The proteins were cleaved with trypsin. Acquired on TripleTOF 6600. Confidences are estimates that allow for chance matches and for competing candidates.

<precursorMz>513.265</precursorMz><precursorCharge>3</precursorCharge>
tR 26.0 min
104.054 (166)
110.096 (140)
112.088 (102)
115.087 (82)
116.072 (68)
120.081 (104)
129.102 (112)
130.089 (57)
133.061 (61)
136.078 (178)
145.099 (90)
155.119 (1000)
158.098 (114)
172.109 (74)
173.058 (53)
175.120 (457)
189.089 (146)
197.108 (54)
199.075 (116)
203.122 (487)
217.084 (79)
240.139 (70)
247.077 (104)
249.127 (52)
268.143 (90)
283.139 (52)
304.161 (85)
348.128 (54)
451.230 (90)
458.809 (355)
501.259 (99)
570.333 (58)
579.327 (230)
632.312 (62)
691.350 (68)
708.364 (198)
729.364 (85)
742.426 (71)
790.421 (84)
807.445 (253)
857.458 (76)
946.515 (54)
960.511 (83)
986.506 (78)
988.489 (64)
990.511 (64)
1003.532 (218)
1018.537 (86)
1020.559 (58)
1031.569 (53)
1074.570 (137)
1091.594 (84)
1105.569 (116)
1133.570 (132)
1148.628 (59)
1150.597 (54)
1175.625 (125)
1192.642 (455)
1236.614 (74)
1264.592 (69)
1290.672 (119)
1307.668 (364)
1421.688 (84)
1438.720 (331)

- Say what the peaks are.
  104.054	M immonium
112.088	R-NH3 immonium
120.081	F immonium
175.120	y1
189.089	int. DT-CO
203.122	a2
217.084	int. DT
304.161	y2
451.230	y3
579.327	y4
691.350	y5-NH3
708.364	y5
790.421	y6-NH3
807.445	y6
946.515	y7-NH3
1003.532	y8-NH3
1020.559	y8
1074.570	y9-NH3
1091.594	y9
1175.625	y10-NH3
1192.642	y10
1307.668	y11
1421.688	y12-NH3
1438.720	y12

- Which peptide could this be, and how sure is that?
  VMDTAGRVEKFER
Probability: 99%

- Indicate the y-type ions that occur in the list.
  y1, y2, y3, y4, y5, y6, y8, y9, y10, y11 and y12.